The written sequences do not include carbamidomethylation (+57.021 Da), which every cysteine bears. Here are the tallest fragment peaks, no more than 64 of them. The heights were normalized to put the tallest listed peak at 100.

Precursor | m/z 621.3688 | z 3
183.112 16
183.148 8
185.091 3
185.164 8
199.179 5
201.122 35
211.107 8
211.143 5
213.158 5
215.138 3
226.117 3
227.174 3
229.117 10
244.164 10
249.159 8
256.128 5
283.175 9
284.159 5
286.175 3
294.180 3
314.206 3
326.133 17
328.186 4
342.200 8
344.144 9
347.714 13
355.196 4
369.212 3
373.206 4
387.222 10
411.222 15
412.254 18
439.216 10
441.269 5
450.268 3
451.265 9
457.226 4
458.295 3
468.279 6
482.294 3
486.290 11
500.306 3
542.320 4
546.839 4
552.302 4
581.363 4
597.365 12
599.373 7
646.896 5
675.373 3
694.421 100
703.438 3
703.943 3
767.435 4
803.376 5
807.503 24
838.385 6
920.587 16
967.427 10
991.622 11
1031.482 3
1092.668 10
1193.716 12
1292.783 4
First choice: EVDIIVTTALIPGKPAPK (prob. 0.99)
Chemical formula: C86H148N20O25
Precursor mass error: -4.2 ppm
Share of listed intensity explained: 75%
Cleavages seen: 13 of 17
Labelled peaks:
244.16  y2
412.25  y4
597.37  y6
694.42  y7
347.71  y7++
807.50  y8
920.59  y9
991.62  y10
1092.67  y11
546.84  y11++
1193.72  y12
1292.78  y13
646.90  y13++
703.44  y14++
229.12  b2
344.14  b3
457.23  b4
211.11  b2-H2O
326.13  b3-H2O
439.22  b4-H2O
552.30  b5-H2O
201.12  a2
183.15  IP-CO internal
185.16  IV-CO internal
199.18  II-CO internal
211.14  IP internal
213.16  IV internal
227.17  II internal
283.18  PGK internal
286.18  TAL internal
314.21  IVT internal
328.19  VDI internal
342.20  DII internal
373.21  VTTA internal
387.22  TTAL internal
441.27  VDII internal
451.27  PGKPA internal
703.94  y14++ isotope

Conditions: The sample was digested using trypsin. These are HCD spectra acquired on Orbitrap Fusion Lumos.